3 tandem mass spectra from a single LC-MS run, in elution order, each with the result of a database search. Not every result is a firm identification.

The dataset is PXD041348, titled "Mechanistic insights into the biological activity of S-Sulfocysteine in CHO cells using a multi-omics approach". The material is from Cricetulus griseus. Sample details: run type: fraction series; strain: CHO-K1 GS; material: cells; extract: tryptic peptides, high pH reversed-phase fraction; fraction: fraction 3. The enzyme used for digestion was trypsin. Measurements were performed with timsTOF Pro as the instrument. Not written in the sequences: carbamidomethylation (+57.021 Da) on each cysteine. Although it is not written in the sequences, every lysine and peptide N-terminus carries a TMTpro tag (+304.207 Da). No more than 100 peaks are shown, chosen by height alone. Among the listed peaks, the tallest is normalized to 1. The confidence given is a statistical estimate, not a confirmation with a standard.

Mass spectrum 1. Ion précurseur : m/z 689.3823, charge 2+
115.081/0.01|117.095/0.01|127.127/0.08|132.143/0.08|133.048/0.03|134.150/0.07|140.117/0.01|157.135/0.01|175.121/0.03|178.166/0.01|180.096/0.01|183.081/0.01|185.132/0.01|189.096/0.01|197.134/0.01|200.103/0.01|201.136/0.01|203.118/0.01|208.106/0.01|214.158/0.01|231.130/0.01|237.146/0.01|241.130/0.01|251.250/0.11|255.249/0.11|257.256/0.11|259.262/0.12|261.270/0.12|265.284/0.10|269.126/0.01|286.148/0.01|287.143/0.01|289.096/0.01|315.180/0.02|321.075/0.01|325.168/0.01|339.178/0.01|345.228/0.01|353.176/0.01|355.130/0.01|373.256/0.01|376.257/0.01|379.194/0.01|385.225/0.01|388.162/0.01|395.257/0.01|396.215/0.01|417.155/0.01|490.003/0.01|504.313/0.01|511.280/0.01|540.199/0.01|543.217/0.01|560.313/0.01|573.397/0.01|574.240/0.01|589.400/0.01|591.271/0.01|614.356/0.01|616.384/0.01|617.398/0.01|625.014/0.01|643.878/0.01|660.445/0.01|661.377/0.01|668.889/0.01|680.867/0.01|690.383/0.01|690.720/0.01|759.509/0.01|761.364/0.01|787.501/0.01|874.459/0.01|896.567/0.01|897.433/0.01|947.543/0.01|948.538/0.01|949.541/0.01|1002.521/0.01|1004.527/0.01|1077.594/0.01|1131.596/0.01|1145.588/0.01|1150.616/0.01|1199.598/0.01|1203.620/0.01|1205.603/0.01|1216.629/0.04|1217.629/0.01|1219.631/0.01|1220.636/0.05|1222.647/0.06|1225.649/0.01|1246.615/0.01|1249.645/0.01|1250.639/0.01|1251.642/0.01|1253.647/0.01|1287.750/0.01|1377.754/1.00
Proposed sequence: AQLAVCQQR 90%
Molecular formula: C51[13C]7H101N17[15N]2O17S
Fragment assignments:
m/z 127.13: reporter
m/z 132.14: reporter
m/z 134.15: reporter
m/z 175.12: y1
m/z 286.15: y2-NH3
m/z 376.26: b1
m/z 504.31: b2
m/z 574.24: y4-NH3
m/z 589.40: a3
m/z 591.27: y4
m/z 617.40: b3
m/z 680.87: precursor-NH3++
m/z 759.51: a5
m/z 761.36: y6
m/z 787.50: b5
m/z 874.46: y7
m/z 947.54: b6
m/z 1002.52: y8
m/z 1377.75: precursor

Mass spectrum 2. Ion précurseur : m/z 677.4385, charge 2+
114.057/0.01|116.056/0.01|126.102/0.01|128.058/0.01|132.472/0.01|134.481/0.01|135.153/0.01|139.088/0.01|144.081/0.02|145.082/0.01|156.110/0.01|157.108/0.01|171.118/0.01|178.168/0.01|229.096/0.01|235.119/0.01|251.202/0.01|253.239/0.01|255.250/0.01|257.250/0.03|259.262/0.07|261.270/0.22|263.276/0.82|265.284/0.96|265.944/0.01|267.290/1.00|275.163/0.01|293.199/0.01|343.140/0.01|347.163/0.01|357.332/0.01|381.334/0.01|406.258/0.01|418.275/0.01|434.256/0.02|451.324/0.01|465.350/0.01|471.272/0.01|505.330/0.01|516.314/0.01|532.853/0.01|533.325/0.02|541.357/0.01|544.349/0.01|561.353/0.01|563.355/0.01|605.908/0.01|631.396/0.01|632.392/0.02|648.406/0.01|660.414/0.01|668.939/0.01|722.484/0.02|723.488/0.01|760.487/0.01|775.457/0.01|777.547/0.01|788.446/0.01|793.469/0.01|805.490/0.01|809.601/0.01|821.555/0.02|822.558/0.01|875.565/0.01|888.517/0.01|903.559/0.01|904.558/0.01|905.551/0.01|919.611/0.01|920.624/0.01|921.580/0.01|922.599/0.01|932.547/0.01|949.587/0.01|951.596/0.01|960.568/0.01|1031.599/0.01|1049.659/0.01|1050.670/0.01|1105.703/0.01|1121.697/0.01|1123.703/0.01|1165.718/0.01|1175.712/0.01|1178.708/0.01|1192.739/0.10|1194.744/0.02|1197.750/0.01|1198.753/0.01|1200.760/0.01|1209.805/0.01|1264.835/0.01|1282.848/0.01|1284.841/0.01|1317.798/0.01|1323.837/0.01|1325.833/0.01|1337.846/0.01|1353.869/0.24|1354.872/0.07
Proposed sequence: EVVSLAK 75% or EVSLAVK 10%
Different peptides fit this precursor.
Fragment assignments under the best match:
m/z 135.15: reporter
m/z 406.26: a1
m/z 434.26: b1
m/z 451.32: y1
m/z 505.33: a2
m/z 533.33: b2
m/z 632.39: b3
m/z 722.48: y4
m/z 723.49: y4 isotope
m/z 821.56: y5
m/z 822.56: y5 isotope
m/z 903.56: b6
m/z 920.62: y6
m/z 1353.87: precursor
m/z 1354.87: precursor isotope

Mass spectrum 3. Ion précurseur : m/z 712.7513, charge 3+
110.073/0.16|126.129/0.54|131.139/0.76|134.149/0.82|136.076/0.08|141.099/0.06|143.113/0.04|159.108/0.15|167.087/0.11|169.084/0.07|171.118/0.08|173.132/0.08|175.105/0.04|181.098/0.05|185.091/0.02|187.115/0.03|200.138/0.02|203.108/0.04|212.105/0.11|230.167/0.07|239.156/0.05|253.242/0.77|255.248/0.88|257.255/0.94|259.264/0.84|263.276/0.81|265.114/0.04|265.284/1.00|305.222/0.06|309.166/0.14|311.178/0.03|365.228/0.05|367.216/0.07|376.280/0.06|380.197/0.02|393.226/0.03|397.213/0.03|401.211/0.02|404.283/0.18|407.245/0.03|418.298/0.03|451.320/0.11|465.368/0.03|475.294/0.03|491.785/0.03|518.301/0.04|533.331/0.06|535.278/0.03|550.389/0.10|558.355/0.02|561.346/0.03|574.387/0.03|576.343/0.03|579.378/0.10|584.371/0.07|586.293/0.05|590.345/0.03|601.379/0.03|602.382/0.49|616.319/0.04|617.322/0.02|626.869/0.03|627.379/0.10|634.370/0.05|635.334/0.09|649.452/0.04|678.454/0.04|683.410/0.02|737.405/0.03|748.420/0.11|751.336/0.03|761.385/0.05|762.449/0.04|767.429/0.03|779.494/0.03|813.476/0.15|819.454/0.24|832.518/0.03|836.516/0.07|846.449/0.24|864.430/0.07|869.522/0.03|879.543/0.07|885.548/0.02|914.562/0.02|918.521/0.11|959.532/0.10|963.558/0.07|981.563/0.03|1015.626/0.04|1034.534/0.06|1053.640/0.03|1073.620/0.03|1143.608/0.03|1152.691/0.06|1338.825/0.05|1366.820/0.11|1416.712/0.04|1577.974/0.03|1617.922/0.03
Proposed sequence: LDTPDLLEVGTVQK 90%
Molecular formula: C83[13C]14H164N18[15N]4O30
Fragment assignments:
m/z 126.13: reporter
m/z 131.14: reporter
m/z 134.15: reporter
m/z 418.30: b1
m/z 451.32: y1
m/z 533.33: b2
m/z 579.38: y2
m/z 634.37: b3
m/z 678.45: y3
m/z 779.49: y4
m/z 836.52: y5
m/z 846.45: b5
m/z 959.53: b6